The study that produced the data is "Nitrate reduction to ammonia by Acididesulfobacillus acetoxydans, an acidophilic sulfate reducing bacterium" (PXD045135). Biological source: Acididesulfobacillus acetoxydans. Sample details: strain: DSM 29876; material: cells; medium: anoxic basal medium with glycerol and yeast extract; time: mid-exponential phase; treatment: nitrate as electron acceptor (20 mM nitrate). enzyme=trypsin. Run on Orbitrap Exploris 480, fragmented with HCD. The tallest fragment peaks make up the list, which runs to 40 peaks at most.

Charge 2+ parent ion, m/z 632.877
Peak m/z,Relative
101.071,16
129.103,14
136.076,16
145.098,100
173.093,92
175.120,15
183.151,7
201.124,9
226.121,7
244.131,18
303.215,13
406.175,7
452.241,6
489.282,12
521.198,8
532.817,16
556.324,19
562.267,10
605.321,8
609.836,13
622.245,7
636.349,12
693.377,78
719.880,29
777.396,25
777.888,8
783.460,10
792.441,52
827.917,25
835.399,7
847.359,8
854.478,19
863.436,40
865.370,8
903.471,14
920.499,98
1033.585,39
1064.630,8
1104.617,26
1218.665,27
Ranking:
* VTPLANLPAVNR, 0.90
Molecular formula: C56H97N17O16 | Protein match: Cobalamin biosynthesis protein CbiG (DEACI_2576, A0A8S0Y3B3) | Location: 149-160 | Species: Acididesulfobacillus acetoxydans
Identified fragments:
556.324 → y5
532.817 → y10++
175.120 → y1
783.460 → y7
201.124 → b2
1064.630 → y10
Probably co-isolated: TAATDGYNAIQVGFGEKR, charge 3, m/z 633.32; its peaks: b2 173.093, b3 244.131, y2 303.215, y4 489.282, y5 636.349, y6 693.377, y7 792.441, b9 865.370, y8 920.499, y9 1033.585, y10 1104.617, y11 1218.665